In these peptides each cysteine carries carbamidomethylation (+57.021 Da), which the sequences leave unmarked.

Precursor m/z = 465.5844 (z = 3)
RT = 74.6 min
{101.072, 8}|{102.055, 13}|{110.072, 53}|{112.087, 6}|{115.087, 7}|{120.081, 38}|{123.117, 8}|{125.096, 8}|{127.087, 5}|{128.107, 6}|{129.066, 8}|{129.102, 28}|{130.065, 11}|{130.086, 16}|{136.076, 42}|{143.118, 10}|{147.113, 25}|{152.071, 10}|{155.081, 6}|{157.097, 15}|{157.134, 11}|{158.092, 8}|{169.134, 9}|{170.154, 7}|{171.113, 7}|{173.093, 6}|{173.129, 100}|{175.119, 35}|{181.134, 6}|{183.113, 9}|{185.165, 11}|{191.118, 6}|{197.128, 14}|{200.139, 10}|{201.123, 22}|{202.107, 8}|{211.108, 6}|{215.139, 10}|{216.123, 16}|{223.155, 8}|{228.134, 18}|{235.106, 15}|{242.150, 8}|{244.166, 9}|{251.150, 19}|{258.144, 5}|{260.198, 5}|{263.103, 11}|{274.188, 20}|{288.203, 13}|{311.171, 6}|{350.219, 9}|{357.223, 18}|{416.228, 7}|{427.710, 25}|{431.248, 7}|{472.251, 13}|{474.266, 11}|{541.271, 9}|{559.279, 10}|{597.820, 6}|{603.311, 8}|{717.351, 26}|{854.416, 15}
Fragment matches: {"y1": 175.12, "y2": 274.19, "y4": 474.27, "y5": 603.31, "y6": 717.35, "y7": 854.42, "y7^2+": 427.71, "y9^2+": 541.27, "y10^2+": 597.82, "b2": 201.12, "y1-17": 158.09, "b2-18": 183.11, "a2": 173.13, "immonium E": 102.06, "immonium H": 110.07, "immonium R-17": 112.09}
Rank 1: SLINLHNEAEVR (confidence 99%)
Formula: C59H99N19O20 | Calculated monoisotopic mass: 1393.7314 Da | Precursor error: -0.0 ppm | Cleavages seen: 8 of 11 | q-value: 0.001 | From protein: RNA-binding protein RO60 (rop-1, Q27274) | Location: 504-515 | Protein's organism: Caenorhabditis elegans | Specificity: one end was not made by the enzyme | Order not fixed by the main ion series: S1-L2, N4-L5, A9-E10

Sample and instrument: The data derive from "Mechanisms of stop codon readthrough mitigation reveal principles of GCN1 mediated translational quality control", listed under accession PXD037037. The study's record names Caenorhabditis elegans and Homo sapiens. The protease here was trypsin. Instrument used: Q Exactive HF. Fragmentation used: HCD.